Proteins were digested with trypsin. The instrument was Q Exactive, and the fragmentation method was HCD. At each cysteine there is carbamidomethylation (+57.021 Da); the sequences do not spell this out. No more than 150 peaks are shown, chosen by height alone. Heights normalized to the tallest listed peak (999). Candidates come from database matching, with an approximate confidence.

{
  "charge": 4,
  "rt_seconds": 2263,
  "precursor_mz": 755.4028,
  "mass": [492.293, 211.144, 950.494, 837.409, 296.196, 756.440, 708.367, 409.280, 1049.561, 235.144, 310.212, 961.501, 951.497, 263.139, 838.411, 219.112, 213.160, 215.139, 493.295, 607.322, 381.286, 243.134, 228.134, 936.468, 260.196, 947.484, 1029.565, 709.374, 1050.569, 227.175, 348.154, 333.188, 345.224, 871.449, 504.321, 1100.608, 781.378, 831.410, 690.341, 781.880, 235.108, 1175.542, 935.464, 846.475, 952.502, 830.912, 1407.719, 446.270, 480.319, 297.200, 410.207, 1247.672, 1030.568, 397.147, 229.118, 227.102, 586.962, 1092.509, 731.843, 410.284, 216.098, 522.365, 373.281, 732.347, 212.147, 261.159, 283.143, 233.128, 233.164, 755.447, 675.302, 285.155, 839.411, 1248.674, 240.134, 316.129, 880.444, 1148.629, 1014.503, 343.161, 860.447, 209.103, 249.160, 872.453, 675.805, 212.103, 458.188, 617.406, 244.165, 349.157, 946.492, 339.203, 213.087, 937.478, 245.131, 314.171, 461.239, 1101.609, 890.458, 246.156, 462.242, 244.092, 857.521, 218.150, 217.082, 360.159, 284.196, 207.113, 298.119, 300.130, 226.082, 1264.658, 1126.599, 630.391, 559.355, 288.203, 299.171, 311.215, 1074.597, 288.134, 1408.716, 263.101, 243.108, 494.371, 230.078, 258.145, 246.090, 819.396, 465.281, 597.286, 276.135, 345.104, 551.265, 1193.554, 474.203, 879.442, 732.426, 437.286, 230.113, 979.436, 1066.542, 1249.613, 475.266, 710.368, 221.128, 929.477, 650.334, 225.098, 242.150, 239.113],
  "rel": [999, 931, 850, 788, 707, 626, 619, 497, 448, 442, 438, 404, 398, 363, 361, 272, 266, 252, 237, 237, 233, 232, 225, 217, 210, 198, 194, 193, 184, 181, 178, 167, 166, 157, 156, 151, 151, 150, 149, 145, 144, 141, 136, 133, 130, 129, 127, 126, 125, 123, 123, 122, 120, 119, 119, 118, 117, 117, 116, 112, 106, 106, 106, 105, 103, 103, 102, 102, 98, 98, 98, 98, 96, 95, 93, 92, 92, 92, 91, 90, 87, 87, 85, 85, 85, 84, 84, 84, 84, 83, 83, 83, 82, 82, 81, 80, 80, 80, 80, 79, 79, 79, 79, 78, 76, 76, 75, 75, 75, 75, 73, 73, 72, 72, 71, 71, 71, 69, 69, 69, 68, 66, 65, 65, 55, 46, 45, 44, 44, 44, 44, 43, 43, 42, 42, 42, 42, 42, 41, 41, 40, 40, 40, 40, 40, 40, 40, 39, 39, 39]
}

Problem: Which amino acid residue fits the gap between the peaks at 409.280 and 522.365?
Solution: Peak-to-peak difference 113.085; matches leucine or isoleucine (L/I), residue mass 113.084.

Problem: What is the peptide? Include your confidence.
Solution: LPVVLANGQVHAFQHGSDVVIETDFGLR, 0.99

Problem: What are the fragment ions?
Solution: y4 at 492.29, b2 at 211.14, y8 at 950.49, y7 at 837.41, PVV internal at 296.20, y6 at 708.37, b4 at 409.28, y9 at 1049.56, b3 at 310.21, y8+i at 951.50, y7+i at 838.41, y4+i at 493.30, y5 at 607.32, a4 at 381.29, y6+i at 709.37, y9+i at 1050.57, y3 at 345.22, y8+2i at 952.50, y13 at 1407.72, PVVLA internal at 480.32, PVV internal+i at 297.20, y7-H2O^2 at 410.21, HGSD internal at 397.15, b4+i at 410.28, b5 at 522.37, b2+i at 212.15, GQV internal at 285.16, y7+2i at 839.41, y10 at 1148.63, y18^2 at 1014.50, DVV internal at 314.17, VLA internal at 284.20, NGQ internal at 300.13, y2 at 288.20, LAN internal at 299.17, b3+i at 311.22, y13+i at 1408.72, ANG internal at 243.11, a5 at 494.37, y7-H2O at 819.40, y4-NH3 at 475.27

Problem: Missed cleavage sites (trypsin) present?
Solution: None were missed.

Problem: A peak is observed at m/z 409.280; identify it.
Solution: Ion: b4. m/z: 409.280. Corresponds to the first 4 residues (LPVV), charge 1+.

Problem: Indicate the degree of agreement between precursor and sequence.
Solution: The deviation from the calculated m/z of 755.4004 is +3.2 ppm.

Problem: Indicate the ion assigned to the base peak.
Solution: Assignment for m/z 492.293: y4, i.e. the last 4 residues (FGLR), charge 1+.